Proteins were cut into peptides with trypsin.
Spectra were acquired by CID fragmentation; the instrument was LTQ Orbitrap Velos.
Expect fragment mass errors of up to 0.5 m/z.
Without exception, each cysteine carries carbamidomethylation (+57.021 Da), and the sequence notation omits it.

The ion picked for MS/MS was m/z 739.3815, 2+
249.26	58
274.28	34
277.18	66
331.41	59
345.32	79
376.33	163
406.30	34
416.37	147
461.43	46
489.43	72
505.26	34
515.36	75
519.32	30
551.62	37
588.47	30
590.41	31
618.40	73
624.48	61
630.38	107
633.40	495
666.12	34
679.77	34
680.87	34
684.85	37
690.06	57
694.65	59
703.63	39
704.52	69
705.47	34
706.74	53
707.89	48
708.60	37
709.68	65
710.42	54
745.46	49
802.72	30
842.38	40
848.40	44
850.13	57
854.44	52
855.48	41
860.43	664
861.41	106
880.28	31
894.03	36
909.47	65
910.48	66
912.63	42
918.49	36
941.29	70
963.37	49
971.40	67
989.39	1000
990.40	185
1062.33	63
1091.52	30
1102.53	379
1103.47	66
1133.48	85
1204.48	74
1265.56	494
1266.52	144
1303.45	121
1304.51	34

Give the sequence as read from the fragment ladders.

In neutral form, the 2+ precursor at m/z 739.3815 has a mass of 1476.748 Da.

The y series is read from the C-terminus and starts from water plus a proton (19.018):
y2 274.28: +255.26 = tentatively R + V, order unknown
y3 345.32: +71.04 = A
y4 416.37: +71.05 = A
y5 515.36: +98.99 = V
y6 630.38: +115.02 = D
y7 745.46: +115.08 = D
y8 860.43: +114.97 = D
y9 989.39: +128.96 = E
y10 1102.53: +113.14 = L/I
y11 1265.56: +163.03 = Y
Final y -> MH+: 212.20 = tentatively D + P, or L/I + V, order unknown

b fragments, read from the N-terminus, starting with one proton (1.007):
b? 376.33: +375.32 = a gap, left open
b? 489.43: +113.10 = L/I
b? 618.40: +128.97 = E
b? 848.40: +230.00 = tentatively D + D, or E + T, or M + V, order unknown
b? 963.37: +114.97 = D
b? 1133.48: +170.11 = tentatively A + V, or G + L/I, order unknown
b? 1204.48: +71.00 = A
b? 1303.45: +98.97 = V
Remaining mass between the last b ion and MH+ - H2O: 156.30 = R

The steps fix [gap 212.20]YLEDDDVAAVR, where a mass stands for residues that they leave open. Leu and Ile weigh the same, so both are written L.

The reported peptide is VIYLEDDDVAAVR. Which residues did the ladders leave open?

VI weighs 212.152, for the gap of 212.20.
The peptide's calculated mass is 1476.746 Da.

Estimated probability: 0.99
Assigned peaks: 274.28 -> y2; 345.32 -> y3; 416.37 -> y4; 515.36 -> y5; 630.38 -> y6; 745.46 -> y7; 860.43 -> y8; 989.39 -> y9; 1102.53 -> y10; 1265.56 -> y11; 633.40 -> y11^2; 376.33 -> b3; 489.43 -> b4; 618.40 -> b5; 848.40 -> b7; 963.37 -> b8; 1133.48 -> b10; 1204.48 -> b11; 1303.45 -> b12; 842.38 -> y8-H2O; 971.40 -> y9-H2O; 461.43 -> a4; 590.41 -> a5; 861.41 -> y8 13C; 990.40 -> y9 13C; 1103.47 -> y10 13C; 1266.52 -> y11 13C; 1304.51 -> b12 13C